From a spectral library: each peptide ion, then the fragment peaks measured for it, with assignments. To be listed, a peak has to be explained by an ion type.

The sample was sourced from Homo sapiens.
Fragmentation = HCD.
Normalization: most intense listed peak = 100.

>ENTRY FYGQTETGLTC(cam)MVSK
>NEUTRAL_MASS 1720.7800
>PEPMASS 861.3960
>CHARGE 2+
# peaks
1411.654 / 28 = y13
1226.571 / 50 = y11
1125.534 / 32 = y10
996.487 / 47 = y9
895.432 / 41 = y8
838.411 / 12 = y7
725.333 / 27 = y6
697.322 / 5 = y13-H2O++
668.811 / 6 = y12-H2O++
624.283 / 16 = y5
604.785 / 3 = y11-H2O++
597.269 / 6 = b5
496.219 / 13 = b4
368.161 / 17 = b3
349.151 / 11 = YGQ internal
333.214 / 10 = y3
311.139 / 42 = b2
287.135 / 9 = GQT internal
283.144 / 100 = a2
269.125 / 3 = GQT-H2O internal
234.145 / 41 = y2
230.114 / 5 = QT internal
215.139 / 6 = LT internal
186.087 / 15 = GQ internal
147.112 / 18 = y1
136.076 / 50 = imm Y
133.042 / 3 = imm C(cam)
130.087 / 6 = y1-NH3
129.102 / 20 = y1-H2O
120.081 / 52 = imm F
101.071 / 15 = imm Q
END
Est. probability: 99%

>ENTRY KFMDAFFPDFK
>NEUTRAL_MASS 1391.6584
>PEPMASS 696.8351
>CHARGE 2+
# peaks
1264.570 / 36 = y10
1117.501 / 43 = y9
1099.490 / 32 = b9
986.458 / 23 = y8
887.409 / 26 = b7
871.433 / 22 = y7
800.396 / 17 = y6
740.343 / 14 = b6
688.327 / 8 = precursor-NH3++
653.333 / 27 = y5
593.274 / 7 = b5
522.238 / 14 = b4
506.260 / 76 = y4
488.249 / 15 = y4-H2O
481.207 / 9 = DAFF internal
465.178 / 10 = FMDA internal
409.207 / 6 = y3
407.211 / 7 = b3
394.142 / 15 = FMD internal
389.199 / 7 = b3-H2O
360.154 / 14 = FPD internal
334.139 / 10 = DAF internal
318.111 / 7 = MDA internal
294.181 / 82 = y2
279.117 / 6 = FM internal
276.170 / 24 = b2
259.143 / 7 = b2-NH3
258.160 / 6 = b2-H2O
251.121 / 28 = FM-CO internal
213.087 / 12 = PD internal
147.113 / 26 = y1
130.086 / 11 = y1-NH3
129.102 / 100 = y1-H2O
120.081 / 59 = imm F
END
Est. probability: 99%

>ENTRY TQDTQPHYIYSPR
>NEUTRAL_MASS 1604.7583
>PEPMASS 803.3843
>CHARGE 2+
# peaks
1376.657 / 18 = y11
1261.639 / 3 = y10
1160.581 / 8 = y9
1084.503 / 3 = b9
1032.525 / 100 = y8
971.415 / 3 = b8
935.476 / 4 = y7
798.416 / 19 = y6
794.882 / 4 = precursor-NH3++
794.382 / 4 = precursor-H2O++
688.836 / 11 = y11++
635.350 / 17 = y5
556.236 / 3 = b5-H2O
522.268 / 14 = y4
516.768 / 17 = y8++
446.189 / 5 = b4
428.179 / 9 = b4-H2O
359.205 / 11 = y3
345.140 / 14 = b3
327.131 / 4 = b3-H2O
277.155 / 3 = YI internal
272.171 / 4 = y2
255.144 / 2 = y2-NH3
249.160 / 4 = YI-CO internal
235.120 / 4 = PH internal
230.113 / 30 = b2
175.118 / 4 = y1
136.075 / 11 = imm Y
END
Est. probability: 99%

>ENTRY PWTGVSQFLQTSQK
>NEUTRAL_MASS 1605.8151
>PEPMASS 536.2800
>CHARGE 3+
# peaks
903.432 / 6 = b8
885.423 / 6 = b8-H2O
851.458 / 29 = y7
756.364 / 15 = b7
738.353 / 15 = b7-H2O
704.390 / 47 = y6
687.370 / 4 = y6-NH3
686.380 / 5 = y6-H2O
628.310 / 7 = b6
610.296 / 8 = b6-H2O
591.307 / 40 = y5
574.282 / 48 = y5-NH3
573.296 / 25 = y5-H2O
541.274 / 41 = b5
523.263 / 9 = b5-H2O
513.281 / 22 = a5
463.249 / 45 = y4
442.207 / 37 = b4
424.196 / 10 = b4-H2O
385.185 / 16 = b3
367.174 / 8 = b3-H2O
362.201 / 26 = y3
287.152 / 5 = y5-H2O++
284.138 / 29 = b2
275.170 / 8 = y2
261.159 / 4 = FL internal
258.143 / 16 = y2-NH3
257.159 / 6 = y2-H2O
256.144 / 19 = a2
242.149 / 10 = LQ internal
233.164 / 14 = FL-CO internal
216.097 / 20 = SQ internal
198.086 / 15 = SQ-H2O internal
159.091 / 7 = imm W
147.112 / 14 = y1
130.086 / 9 = y1-NH3
129.102 / 17 = y1-H2O
120.080 / 100 = imm F
END
Est. probability: 90%